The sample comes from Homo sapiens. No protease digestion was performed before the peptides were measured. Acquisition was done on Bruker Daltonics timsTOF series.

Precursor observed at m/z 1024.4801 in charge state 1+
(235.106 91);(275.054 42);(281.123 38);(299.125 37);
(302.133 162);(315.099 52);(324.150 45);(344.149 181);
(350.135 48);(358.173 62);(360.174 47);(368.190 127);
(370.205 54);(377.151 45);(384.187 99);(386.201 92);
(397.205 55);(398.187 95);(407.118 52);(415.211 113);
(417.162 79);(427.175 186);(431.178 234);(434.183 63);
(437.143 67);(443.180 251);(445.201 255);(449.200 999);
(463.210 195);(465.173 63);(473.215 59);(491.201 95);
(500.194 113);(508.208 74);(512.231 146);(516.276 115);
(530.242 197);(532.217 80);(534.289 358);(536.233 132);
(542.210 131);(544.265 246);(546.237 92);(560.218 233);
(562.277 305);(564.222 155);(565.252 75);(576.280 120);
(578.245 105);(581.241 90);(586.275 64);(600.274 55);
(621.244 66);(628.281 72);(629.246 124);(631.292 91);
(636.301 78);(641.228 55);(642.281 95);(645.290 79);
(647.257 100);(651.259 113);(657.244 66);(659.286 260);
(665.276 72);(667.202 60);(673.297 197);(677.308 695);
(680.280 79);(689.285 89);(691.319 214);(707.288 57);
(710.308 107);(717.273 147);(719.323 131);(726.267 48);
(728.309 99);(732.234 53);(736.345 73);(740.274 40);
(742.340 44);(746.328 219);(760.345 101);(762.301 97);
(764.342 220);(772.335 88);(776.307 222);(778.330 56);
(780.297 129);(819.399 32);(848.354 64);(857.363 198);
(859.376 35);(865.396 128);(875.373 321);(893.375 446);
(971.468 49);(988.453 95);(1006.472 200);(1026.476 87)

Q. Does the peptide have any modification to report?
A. No, none.

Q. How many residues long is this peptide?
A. Residues: 9.

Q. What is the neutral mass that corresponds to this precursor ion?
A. It is 1023.473 Da, since (m/z − 1.00728) × 1 gives that value.

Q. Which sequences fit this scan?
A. FSVDIDSEL (secure, 99%)

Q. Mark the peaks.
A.
235.11	b2
302.13	int. SVD
415.21	int. SVDI
431.18	b4-H2O
445.20	y4-H2O
449.20	b4
463.21	y4
534.29	a5
544.27	b5-H2O
562.28	b5
576.28	y5
659.29	b6-H2O
673.30	y6-H2O
677.31	b6
691.32	y6
736.35	a7
746.33	b7-H2O
764.34	b7
859.38	y8-H2O
865.40	a8
875.37	b8-H2O
893.38	b8
1006.47	precursor-H2O

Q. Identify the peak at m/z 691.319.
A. m/z 691.319 represents y6, namely the last 6 residues (DIDSEL), charge 1+.

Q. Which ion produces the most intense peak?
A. What appears at m/z 449.200 is b4, namely the first 4 residues (FSVD), charge 1+.

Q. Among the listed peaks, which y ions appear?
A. y4, y5 and y6.

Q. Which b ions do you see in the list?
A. b2, b4, b5, b6, b7 and b8.